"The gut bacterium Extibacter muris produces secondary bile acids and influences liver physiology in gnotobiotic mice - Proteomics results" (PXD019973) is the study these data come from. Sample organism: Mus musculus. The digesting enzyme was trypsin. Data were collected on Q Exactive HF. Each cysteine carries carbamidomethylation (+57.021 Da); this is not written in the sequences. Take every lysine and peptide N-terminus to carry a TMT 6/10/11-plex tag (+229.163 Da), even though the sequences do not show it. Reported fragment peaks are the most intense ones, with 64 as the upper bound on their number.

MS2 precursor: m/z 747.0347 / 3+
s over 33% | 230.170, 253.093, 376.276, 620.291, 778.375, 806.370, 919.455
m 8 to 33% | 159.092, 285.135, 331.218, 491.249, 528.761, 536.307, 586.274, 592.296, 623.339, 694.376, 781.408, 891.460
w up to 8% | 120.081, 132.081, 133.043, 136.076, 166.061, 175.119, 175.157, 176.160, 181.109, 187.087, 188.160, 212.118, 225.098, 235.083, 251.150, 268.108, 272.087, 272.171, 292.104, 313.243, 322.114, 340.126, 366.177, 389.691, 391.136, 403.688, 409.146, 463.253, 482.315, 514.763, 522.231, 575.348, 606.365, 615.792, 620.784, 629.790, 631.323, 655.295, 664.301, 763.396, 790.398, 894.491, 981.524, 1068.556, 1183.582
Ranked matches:
#1 TCEWIHDSSLSASCK (99%)
Modified residues: only the fixed ones; Formula: C89[13C]8H153N23[15N]2O31S2; Calculated mass: 2238.0815 Da; Mass error: +0.4 ppm; Bonds covered: 14 of 14; Order not shown by the fragments: none
Peaks accounted for: 133.04 [imm C(cam)] | 159.09 [imm W] | 225.10 [internal HD-CO] | 230.17 [cleaved tag] | 251.15 [internal IH] | 253.09 [internal HD] | 322.11 [internal HDS-H2O] | 331.22 [b1] | 340.13 [internal HDS] | 366.18 [internal IHD] | 376.28 [y1] | 463.25 [a2] | 491.25 [b2] | 528.76 [b6 2+] | 536.31 [y2] | 586.27 [b7 2+] | 592.30 [y9 2+] | 620.29 [b3] | 620.78 [b8-H2O 2+] | 623.34 [y3] | 629.79 [b8 2+] | 664.30 [b9-H2O 2+] | 694.38 [y4] | 763.40 [y5-H2O] | 778.38 [a4] | 781.41 [y5] | 806.37 [b4] | 891.46 [a5] | 894.49 [y6] | 919.46 [b5] | 981.52 [y7] | 1068.56 [y8] | 1183.58 [y9]